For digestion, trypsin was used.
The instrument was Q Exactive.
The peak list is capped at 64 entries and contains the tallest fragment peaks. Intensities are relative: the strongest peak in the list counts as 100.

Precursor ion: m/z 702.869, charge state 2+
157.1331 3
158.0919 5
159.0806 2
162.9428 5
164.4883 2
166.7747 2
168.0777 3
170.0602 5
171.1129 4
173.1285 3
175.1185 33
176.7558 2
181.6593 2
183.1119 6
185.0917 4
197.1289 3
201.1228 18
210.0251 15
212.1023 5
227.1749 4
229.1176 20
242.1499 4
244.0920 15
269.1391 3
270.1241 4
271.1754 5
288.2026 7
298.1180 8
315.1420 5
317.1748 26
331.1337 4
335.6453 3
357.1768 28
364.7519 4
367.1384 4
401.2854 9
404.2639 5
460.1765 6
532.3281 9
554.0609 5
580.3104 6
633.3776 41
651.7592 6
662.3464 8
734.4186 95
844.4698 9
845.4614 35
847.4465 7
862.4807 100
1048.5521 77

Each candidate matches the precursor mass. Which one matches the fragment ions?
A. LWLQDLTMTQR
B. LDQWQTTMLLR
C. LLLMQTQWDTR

B = LDQWQTTMLLR. The number of matched b and y ions is 1 for A, 10 for B and 2 for C.

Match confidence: 99%
Peak annotations:
y1-NH3: 158.0919
y1: 175.1185
a2: 201.1228
int LL: 227.1749
b2: 229.1176
int DQ: 244.0920
y2-NH3: 271.1754
y2: 288.2026
int QW: 315.1420
b3: 357.1768
y3: 401.2854
y4: 532.3281
y5: 633.3776
y6: 734.4186
y7-H2O: 844.4698
y7-NH3: 845.4614
y7: 862.4807
y8: 1048.5521